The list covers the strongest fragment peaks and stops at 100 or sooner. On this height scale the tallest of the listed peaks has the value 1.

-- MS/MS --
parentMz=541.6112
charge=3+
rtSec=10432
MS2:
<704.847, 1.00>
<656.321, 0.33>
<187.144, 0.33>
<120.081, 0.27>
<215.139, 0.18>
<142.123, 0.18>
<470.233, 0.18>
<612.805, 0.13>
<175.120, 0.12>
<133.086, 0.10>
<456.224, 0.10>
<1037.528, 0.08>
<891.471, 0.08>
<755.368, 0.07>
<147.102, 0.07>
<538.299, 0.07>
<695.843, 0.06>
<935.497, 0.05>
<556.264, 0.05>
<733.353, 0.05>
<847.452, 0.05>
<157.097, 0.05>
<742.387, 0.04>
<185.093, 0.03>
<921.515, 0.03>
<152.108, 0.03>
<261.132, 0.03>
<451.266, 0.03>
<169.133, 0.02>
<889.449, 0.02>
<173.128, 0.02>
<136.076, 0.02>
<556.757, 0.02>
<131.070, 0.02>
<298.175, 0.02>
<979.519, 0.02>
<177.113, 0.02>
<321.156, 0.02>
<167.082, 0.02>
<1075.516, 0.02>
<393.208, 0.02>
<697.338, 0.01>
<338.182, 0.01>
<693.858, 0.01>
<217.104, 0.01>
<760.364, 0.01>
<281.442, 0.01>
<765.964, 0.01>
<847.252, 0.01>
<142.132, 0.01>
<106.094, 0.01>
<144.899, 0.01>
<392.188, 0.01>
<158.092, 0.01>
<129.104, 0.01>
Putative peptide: ITPSLAEFGFSLYR and a sodium ion in place of a proton (+21.982 Da), position not fixed by the fragments (prob. 90%)
Ions assigned:
175.120  y1
338.182  y2
451.266  y3
538.299  y4
742.387  y6
889.449  y7
556.264  y9(2+)
612.805  y10(2+)
656.321  y11(2+)
704.847  y12(2+)
470.233  y12(3+)
755.368  y13(2+)
215.139  b2
158.092  y1-NH3
321.156  y2-NH3
695.843  y12-H2O(2+)
187.144  a2
157.097  int(PS-CO)
167.082  int(PS-H2O)
185.093  int(PS)
298.175  int(PSL)
120.081  immonium F
136.076  immonium Y

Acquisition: The analysed material came from Macaca mulatta. Protease used: trypsin. MS/MS on Q Exactive, fragmentation by HCD.